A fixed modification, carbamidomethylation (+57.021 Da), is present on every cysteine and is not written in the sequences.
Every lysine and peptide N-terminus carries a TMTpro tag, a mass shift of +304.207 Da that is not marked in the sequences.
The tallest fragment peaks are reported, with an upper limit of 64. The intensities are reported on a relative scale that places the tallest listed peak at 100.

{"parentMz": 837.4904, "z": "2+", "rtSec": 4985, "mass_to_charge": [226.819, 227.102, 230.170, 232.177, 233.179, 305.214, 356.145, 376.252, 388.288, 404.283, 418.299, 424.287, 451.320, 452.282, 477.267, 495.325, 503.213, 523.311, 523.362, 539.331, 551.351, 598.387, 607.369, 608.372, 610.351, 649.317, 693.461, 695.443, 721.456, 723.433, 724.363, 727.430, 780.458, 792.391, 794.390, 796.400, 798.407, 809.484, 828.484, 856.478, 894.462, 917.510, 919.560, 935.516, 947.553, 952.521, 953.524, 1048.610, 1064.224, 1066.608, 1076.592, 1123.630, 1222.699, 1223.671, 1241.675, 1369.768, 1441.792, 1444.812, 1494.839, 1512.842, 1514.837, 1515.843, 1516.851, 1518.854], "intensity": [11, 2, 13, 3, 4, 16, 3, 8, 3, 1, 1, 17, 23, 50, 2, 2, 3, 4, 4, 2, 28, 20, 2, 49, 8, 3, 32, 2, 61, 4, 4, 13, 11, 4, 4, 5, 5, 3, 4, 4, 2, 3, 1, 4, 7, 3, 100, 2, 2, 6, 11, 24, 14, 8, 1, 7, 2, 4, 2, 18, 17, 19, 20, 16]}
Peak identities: [(227.102, "int(PE)"), (305.214, "intact tag"), (356.145, "int(PEE)"), (424.287, "a1"), (451.320, "y1"), (452.282, "b1"), (477.267, "y5²⁺"), (503.213, "int(PEEF)"), (551.351, "b2"), (598.387, "y2"), (608.372, "b3"), (693.461, "a4"), (721.456, "b4"), (727.430, "y3"), (828.484, "precursor-H2O²⁺"), (856.478, "y4"), (919.560, "a6"), (935.516, "y5-H2O"), (947.553, "b6"), (953.524, "y5"), (1066.608, "y6"), (1076.592, "b7"), (1123.630, "y7"), (1222.699, "y8"), (1223.671, "b8")]
Proposed peptides:
#1 FVGLPEEFK, 0.99
Mods: only the fixed ones | Chemical formula: C68[13C]14H126N12[15N]4O20 | Precursor mass error: -1.4 ppm | Explained intensity: 69% | Bonds covered: 8 of 8 | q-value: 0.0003 | Neutral mass: 1672.966 Da | Order not shown by the fragments: none

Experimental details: Species sampled: Bdellovibrio bacteriovorus HD100. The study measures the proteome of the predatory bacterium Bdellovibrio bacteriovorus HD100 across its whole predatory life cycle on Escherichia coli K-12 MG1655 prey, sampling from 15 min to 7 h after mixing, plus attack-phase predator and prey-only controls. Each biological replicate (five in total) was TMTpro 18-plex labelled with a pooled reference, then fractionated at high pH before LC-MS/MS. The sample: strain: HD100 and K-12 MG1655; material: cell pellet; genotype: wild type; medium: Ca/HEPES buffer. Proteins were digested with trypsin. The instrument used was Orbitrap Fusion Lumos.